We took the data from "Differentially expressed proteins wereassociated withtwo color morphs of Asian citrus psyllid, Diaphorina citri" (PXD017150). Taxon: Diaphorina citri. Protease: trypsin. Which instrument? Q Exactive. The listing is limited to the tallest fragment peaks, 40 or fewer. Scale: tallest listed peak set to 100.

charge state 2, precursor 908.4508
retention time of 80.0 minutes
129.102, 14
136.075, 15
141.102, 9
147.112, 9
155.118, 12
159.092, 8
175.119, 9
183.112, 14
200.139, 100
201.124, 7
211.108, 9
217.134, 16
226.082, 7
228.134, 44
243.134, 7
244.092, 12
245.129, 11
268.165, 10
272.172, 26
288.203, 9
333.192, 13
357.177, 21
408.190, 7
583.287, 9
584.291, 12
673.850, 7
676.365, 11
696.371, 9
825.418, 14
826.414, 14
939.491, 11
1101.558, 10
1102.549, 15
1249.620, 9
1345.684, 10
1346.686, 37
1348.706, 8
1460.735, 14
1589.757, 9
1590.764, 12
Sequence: NIENPFYIELSYWK (99%)
Mods: none | Chemical formula: C88H122N18O24 | Error: -0.5 ppm | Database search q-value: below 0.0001 | From protein: Uncharacterized protein LOC113469268 (LOC113469268, A0A3Q0J7F0) | Position in protein: 250-263 | Observed mass: 1814.887 Da | Stretches of unproven order: N1-I2, P5-F6, Y7-I8, S11-Y12
Assigned peaks:
129.102, 14 <y(1)-H2O>
136.075, 15 <imm(Y)>
141.102, 9 <?>
147.112, 9 <y(1)>
155.118, 12 <?>
159.092, 8 <imm(W)>
175.119, 9 <?>
183.112, 14 <internal LS-H2O>
200.139, 100 <a(2)>
201.124, 7 <internal LS>
211.108, 9 <b(2)-NH3>
217.134, 16 <internal PF-CO>
226.082, 7 <internal EN-H2O>
228.134, 44 <b(2)>
243.134, 7 <internal IE>
244.092, 12 <internal EN>
245.129, 11 <internal PF>
268.165, 10 <?>
272.172, 26 <?>
288.203, 9 <?>
333.192, 13 <y(2)>
357.177, 21 <b(3)>
408.190, 7 <internal PFY>
583.287, 9 <y(4)>
584.291, 12 <?>
673.850, 7 <?>
676.365, 11 <?>
696.371, 9 <y(5)>
825.418, 14 <y(6)>
826.414, 14 <y(6) isotope>
939.491, 11 <?>
1101.558, 10 <y(8)>
1102.549, 15 <?>
1249.620, 9 <?>
1345.684, 10 <y(10)>
1346.686, 37 <?>
1348.706, 8 <?>
1460.735, 14 <?>
1589.757, 9 <?>
1590.764, 12 <?>